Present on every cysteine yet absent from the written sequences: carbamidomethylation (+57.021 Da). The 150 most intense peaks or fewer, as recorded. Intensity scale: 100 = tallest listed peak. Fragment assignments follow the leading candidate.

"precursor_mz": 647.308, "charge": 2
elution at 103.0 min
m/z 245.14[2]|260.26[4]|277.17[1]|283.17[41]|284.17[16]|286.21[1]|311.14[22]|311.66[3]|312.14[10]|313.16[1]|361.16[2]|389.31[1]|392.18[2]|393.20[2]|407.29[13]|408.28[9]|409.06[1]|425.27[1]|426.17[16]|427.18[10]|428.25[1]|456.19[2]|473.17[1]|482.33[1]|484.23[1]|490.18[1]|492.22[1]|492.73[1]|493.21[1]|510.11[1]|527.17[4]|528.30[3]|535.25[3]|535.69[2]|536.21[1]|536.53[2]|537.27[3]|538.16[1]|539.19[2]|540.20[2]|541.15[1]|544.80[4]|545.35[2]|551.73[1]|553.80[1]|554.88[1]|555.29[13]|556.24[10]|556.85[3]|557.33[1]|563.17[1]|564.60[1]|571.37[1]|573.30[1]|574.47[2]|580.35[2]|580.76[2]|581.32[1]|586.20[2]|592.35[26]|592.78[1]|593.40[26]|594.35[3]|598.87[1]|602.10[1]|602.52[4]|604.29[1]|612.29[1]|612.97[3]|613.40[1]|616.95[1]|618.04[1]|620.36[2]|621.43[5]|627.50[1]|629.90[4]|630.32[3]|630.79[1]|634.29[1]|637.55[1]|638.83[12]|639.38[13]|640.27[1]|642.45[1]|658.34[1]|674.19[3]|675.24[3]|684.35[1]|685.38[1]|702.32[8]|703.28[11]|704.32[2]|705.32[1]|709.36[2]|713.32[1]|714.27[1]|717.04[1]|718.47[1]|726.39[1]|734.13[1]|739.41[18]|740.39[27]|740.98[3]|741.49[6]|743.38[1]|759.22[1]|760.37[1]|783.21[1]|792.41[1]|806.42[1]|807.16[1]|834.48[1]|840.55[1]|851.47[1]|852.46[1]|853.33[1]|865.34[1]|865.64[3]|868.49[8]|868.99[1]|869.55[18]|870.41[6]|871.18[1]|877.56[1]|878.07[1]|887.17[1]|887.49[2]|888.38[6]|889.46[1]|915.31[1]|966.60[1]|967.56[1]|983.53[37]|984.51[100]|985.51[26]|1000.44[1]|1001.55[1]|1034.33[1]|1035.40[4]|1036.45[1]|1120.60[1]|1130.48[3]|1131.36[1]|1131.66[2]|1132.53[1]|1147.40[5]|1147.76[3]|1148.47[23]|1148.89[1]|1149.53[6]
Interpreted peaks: 260.26 y2 | 407.29 y3 | 535.25 y4 | 592.35 y5 | 739.41 y6 | 868.49 y7 | 983.53 y8 | 311.14 b2 | 426.17 b3 | 555.29 b4 | 702.32 b5 | 1147.40 b9 | 537.27 b4-H2O | 1130.48 b9-NH3 | 283.17 a2 | 527.17 a4 | 1131.36 b9-NH3 isotope
Match: FYDEFGQFLK
Chance of being right: 99%
PTMs: none
Chemical formula: C64H84N12O17
Theoretical neutral mass: 1292.6077 Da
Intensity explained: 31%
Taxon: Prymnesium parvum
Precursor neutral mass: 1292.601 Da
Order not fixed by the main ion series: F1-Y2

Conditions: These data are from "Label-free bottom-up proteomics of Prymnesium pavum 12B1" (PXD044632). Sampled organism(s): Prymnesium parvum. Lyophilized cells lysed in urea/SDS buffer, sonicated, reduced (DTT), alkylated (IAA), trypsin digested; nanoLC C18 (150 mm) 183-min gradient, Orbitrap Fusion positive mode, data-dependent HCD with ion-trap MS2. The sample: strain: 12B1; material: lyophilized cell pellet; extract: tryptic peptides (urea/SDS lysate). The protease used was trypsin. Data were collected with CID fragmentation on Orbitrap Fusion. Fragment m/z values are accurate only to about 0.5.